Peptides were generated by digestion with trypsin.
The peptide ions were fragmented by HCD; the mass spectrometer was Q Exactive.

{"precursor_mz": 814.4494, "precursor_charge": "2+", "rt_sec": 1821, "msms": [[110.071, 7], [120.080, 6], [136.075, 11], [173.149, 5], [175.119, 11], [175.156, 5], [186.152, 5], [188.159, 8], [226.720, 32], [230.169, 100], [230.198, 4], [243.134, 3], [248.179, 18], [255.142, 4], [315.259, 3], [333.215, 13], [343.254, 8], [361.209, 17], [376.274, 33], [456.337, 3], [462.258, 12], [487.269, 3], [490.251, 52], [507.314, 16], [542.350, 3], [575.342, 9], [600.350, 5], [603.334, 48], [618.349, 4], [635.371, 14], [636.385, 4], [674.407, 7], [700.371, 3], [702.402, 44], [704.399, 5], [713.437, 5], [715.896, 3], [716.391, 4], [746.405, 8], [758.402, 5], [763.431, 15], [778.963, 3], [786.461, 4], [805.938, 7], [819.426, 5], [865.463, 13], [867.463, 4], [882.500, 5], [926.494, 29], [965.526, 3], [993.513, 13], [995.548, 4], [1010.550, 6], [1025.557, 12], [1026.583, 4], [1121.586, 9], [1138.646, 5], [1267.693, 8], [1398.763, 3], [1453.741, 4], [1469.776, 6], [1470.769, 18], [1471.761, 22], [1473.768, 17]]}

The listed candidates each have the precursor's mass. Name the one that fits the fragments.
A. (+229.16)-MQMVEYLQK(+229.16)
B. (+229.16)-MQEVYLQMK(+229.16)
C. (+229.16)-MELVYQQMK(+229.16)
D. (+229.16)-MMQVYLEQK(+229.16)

C, namely (+229.16)-MELVYQQMK(+229.16). Totals of matched b and y ions: 3 for A, 7 for B, 15 for C and 4 for D.

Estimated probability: 99%
Assigned peaks: {"136.075": "imm Y", "230.169": "cleaved tag", "243.134": "int. EL", "333.215": "a1", "361.209": "b1", "376.274": "y1", "462.258": "a2", "490.251": "b2", "507.314": "y2", "575.342": "a3", "603.334": "b3", "618.349": "y3-NH3", "635.371": "y3", "636.385": "y3+i", "674.407": "a4", "702.402": "b4", "746.405": "y4-NH3", "763.431": "y4", "805.938": "prec-NH3^2", "865.463": "b5", "926.494": "y5", "965.526": "a6", "993.513": "b6", "1025.557": "y6", "1121.586": "b7", "1138.646": "y7", "1267.693": "y8"}